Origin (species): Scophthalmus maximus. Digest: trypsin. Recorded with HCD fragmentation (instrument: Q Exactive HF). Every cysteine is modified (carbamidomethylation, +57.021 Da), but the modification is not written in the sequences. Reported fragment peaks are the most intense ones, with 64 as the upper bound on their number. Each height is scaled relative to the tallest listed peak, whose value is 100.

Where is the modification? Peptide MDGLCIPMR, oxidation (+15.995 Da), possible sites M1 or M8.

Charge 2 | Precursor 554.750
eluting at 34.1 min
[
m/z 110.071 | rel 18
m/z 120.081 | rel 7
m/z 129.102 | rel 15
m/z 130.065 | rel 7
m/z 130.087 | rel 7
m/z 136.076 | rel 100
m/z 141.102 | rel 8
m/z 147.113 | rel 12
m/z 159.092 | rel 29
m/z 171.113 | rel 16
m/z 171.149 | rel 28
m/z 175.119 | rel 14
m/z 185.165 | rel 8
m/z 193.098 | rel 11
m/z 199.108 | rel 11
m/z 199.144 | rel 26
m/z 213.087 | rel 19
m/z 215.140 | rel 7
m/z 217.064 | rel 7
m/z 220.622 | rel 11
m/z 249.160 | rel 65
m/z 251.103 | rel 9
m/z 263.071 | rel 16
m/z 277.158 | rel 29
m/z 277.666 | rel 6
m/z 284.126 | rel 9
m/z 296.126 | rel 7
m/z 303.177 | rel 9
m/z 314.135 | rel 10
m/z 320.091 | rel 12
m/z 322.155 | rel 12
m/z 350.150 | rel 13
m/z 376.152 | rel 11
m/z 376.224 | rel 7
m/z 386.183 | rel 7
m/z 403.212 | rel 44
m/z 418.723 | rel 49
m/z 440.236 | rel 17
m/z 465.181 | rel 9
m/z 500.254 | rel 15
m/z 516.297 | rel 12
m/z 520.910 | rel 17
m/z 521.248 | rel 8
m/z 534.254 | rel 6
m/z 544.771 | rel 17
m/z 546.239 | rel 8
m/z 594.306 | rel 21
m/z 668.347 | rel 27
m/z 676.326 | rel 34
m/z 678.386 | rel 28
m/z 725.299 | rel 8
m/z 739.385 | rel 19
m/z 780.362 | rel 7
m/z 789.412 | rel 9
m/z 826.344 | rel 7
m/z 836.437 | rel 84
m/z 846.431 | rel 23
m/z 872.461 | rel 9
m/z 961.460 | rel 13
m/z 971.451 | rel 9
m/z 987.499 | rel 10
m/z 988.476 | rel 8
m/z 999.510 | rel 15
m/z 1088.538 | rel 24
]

Site assignment: M1 (M[Oxidation]DGLCIPMR). A modification at M1 accounts for b2 at 263.071, y5 at 676.326 and y7 at 846.431, whereas one at M8 does not.

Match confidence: 99%
Marked peaks: {"y3": 403.212, "y5": 676.326, "y7": 846.431, "b2": 263.071, "y1": 175.119, "y8": 961.460, "b3": 320.091, "y4": 516.297, "y6": 789.412, "parent-17^2": 546.239, "y3-17": 386.183}
Probably mixed in: TPDYWYPADLHQR, 3+, precursor 554.60. Ions: b2 199.108, y2 303.177, b3 314.135, y3 440.236, y5 668.347, y6 739.385, b6 826.344, y7 836.437